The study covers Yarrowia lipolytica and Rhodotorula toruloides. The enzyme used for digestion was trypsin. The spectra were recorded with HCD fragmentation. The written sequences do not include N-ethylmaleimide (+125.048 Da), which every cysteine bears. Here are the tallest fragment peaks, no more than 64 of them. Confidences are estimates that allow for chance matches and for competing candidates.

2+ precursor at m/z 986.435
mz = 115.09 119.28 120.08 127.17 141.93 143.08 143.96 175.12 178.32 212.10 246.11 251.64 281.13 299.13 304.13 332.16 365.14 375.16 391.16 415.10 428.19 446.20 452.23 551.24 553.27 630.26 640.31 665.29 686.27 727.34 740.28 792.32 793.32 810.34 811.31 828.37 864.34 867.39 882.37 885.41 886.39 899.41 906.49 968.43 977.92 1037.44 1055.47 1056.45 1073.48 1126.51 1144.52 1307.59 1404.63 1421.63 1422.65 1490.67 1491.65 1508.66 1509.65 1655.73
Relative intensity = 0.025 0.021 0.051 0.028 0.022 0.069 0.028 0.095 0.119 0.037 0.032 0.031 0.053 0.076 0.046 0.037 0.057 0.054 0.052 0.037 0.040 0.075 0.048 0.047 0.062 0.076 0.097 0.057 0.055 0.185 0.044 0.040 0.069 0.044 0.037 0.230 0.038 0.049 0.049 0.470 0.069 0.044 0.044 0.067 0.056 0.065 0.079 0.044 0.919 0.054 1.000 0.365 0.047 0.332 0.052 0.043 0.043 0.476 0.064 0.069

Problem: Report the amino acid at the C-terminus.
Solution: The residue is arginine (R).

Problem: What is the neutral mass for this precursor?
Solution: Take the m/z, subtract 1.00728, multiply what remains by 2, and you get 1970.855 Da.

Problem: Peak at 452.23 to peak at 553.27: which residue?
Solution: The difference is 101.04, which corresponds to threonine (T), residue mass 101.05.

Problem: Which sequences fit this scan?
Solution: AASSFSNYASTGTSSTNYR
Confidence: 99%
Next best: none close

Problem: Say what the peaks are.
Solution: 115.09 [a2], 120.08 [Imm-F], 143.08 [b2], 175.12 [y1], 212.10 [b3-H2O], 246.11 [int. ASS], 299.13 [b4-H2O], 365.14 [int. SNY], 446.20 [b5-H2O], 452.23 [y3], 551.24 [b6], 553.27 [y4], 640.31 [y5], 665.29 [b7], 727.34 [y6], 810.34 [b8-H2O], 867.39 [y8-H2O], 882.37 [b9-NH3], 885.41 [y8], 977.92 [precursor-NH3 2+], 1055.47 [y10-H2O], 1056.45 [y10-NH3], 1073.48 [y10], 1126.51 [y11-H2O], 1144.52 [y11], 1307.59 [y12], 1421.63 [y13], 1490.67 [y14-H2O], 1491.65 [y14-NH3], 1508.66 [y14], 1655.73 [y15]

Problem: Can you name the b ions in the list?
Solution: b2, b6 and b7.

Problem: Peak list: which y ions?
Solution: y1, y3, y4, y5, y6, y8, y10, y11, y12, y13, y14 and y15.

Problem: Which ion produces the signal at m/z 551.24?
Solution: Ion: b6. m/z: 551.24. Corresponds to the first 6 residues (AASSFS), charge 1+.